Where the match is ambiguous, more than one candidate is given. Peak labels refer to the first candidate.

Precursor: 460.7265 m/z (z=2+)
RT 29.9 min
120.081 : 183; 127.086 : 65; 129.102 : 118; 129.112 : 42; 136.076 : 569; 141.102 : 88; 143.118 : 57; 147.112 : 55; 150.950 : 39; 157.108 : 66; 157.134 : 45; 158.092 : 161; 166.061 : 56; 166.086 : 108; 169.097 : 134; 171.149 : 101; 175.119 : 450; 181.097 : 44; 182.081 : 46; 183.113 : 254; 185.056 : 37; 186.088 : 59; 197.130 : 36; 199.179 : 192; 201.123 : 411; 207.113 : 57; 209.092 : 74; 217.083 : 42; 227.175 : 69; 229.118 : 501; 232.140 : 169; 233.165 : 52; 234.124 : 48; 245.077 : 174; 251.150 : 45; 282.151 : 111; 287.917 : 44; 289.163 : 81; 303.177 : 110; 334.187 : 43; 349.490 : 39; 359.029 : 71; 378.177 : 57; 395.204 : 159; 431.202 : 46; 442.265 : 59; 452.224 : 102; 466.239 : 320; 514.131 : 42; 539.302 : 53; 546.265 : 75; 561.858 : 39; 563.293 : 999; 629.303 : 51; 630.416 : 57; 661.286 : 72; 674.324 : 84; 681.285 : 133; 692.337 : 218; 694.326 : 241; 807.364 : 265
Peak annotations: 175.12 = y1 +R; 232.14 = y2 +G; 395.20 = y3 +Y; 466.24 = y4 +A; 563.29 = y5 +P; 282.15 = y5^2; 692.34 = y6 +E; 807.36 = y7 +D; 229.12 = b2 +LD; 157.11 = y1-H2O; 158.09 = y1-NH3; 378.18 = y3-NH3; 546.27 = y5-NH3; 674.32 = y6-H2O; 201.12 = a2; 141.10 = internal PA-CO; 169.10 = internal PA; 217.08 = internal DE-CO; 245.08 = internal DE; 129.11 = imm(R); 136.08 = imm(Y)
Possible sequences:
#1 LDEPAYGR (very high)
Modified residues: none; Elemental formula: C40H61N11O14; Theoretical neutral mass: 919.4399 Da; Backbone bonds with an ion: 7 of 7; Protein match: Uncharacterized protein (PTSG_04134, F2U6P3); Position in protein: 2543-2550; Taxon: Salpingoeca rosetta; Residues the ladder does not order: none

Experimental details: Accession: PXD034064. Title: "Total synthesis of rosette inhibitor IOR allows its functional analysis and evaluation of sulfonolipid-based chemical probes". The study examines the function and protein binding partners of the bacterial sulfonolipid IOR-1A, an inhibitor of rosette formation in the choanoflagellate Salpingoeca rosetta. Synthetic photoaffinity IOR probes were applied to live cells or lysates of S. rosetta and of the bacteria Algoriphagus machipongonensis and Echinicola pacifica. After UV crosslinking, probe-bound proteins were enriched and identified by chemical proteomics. The proteins underwent trypsin digestion.